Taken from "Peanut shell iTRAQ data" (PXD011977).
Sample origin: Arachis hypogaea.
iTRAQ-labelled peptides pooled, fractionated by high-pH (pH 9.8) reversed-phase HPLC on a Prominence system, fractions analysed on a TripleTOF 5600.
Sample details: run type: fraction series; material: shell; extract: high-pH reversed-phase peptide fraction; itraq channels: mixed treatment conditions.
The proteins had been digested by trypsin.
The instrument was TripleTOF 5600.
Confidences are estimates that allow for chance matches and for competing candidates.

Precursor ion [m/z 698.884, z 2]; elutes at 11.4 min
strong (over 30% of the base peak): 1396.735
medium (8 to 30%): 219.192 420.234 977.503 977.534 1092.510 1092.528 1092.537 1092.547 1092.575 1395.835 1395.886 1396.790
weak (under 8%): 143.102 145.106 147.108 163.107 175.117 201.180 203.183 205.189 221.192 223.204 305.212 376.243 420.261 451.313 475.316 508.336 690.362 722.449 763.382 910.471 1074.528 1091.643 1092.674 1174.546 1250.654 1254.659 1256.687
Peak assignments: 175.12 -> y1; 305.21 -> tag ion; 420.23 -> b1; 690.36 -> prec-NH3++; 763.38 -> b4; 977.50 -> y8; 1092.53 -> b7-NH3; 1396.74 -> prec
ID: (+304.21)-N(+0.98)SQQFQALR, tentative